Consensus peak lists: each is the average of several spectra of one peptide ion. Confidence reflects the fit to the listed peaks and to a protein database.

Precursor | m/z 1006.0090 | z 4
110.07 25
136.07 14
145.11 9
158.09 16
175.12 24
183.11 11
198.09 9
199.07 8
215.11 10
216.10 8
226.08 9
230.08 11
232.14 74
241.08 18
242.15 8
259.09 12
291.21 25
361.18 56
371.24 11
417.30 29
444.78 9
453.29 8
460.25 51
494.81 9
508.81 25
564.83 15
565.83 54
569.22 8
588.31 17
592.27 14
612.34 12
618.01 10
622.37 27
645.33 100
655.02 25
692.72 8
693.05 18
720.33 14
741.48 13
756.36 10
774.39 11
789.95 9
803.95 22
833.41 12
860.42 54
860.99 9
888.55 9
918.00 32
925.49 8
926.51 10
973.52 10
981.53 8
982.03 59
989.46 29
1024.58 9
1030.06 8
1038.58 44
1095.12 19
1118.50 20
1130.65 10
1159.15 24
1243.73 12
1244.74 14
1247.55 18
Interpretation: (+144.10)-K(+144.10)PLNFQNLPEHLDQLLQVDNEEEESQGQVEGR (firm, 99%)
Chemical formula: C167[13C]6H274N48[15N]2O60; Theoretical neutral mass: 4020.0068 Da; Share of listed intensity explained: 86%; Residues whose order the peaks leave open: P2-N4, P9-H11, L12-D13, V18-E21, S25-Q26
Ion assignments: Imm-H (110.07); whole tag (145.11); y1-NH3 (158.09); y1 (175.12); SQ-H2O internal (198.09); y2-NH3 (215.11); SQ internal (216.10); DN internal (230.08); y2 (232.14); EE-H2O internal (241.08); QL internal (242.15); EE internal (259.09); y3 (361.18); b4^2 (371.24); b1 (417.30); b5^2 (444.78); y4 (460.25); b6^2 (508.81); b7^2 (565.83); y5 (588.31); PEHLD internal (592.27); b13^3 (612.34); b8^2 (622.37); y6 (645.33); b14^3 (655.02); b15^3 (692.72); b15^3 M+1 (693.05); PEHLDQ internal (720.33); b4 (741.48); y7-NH3 (756.36); b11^2 (803.95); y8 (860.42); b5 (888.55); b13^2 (918.00); b21^3 (925.49); b14-NH3^2 (973.52); b14^2 (982.03); y9 (989.46); b15-NH3^2 (1030.06); b15^2 (1038.58); b16^2 (1095.12); y10 (1118.50); b7 (1130.65); b17^2 (1159.15); b8 (1243.73); b8 M+1 (1244.74); y11 (1247.55)

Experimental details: Biological source: Plasmodium falciparum. Dissociation method: HCD.